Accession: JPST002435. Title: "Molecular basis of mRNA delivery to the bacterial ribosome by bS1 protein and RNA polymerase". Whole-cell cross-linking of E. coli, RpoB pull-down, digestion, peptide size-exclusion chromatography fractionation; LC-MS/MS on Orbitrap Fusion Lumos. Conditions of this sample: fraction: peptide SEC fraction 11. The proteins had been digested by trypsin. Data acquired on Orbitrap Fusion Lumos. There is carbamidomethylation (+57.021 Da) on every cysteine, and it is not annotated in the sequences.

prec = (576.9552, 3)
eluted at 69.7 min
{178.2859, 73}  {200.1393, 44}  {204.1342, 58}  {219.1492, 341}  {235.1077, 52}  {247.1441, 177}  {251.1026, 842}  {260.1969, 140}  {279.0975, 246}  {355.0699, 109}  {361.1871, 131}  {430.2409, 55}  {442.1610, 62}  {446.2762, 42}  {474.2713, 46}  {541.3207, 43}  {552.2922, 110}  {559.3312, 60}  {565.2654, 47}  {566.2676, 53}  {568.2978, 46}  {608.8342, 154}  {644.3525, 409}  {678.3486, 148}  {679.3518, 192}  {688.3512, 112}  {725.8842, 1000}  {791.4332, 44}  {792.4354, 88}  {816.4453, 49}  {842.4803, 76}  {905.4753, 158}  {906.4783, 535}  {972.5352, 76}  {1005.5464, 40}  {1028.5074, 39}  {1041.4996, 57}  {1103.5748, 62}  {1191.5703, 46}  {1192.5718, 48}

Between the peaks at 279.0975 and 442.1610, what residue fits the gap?
Peak-to-peak difference 163.0635; matches tyrosine (Y), residue mass 163.0633.

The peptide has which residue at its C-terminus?
K, that is, lysine.

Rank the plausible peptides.
1) DYYAIMGVKPTDDLK (99%)

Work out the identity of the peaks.
* 235.11 = int(YA)
* 251.10 = a2
* 260.20 = y2
* 279.10 = b2
* 442.16 = b3
* 552.29 = y10^2
* 608.83 = y11^2
* 644.35 = y12^2
* 688.35 = y6
* 725.88 = y13^2
* 816.45 = y7
* 972.54 = y9
* 1041.50 = b9
* 1103.57 = y10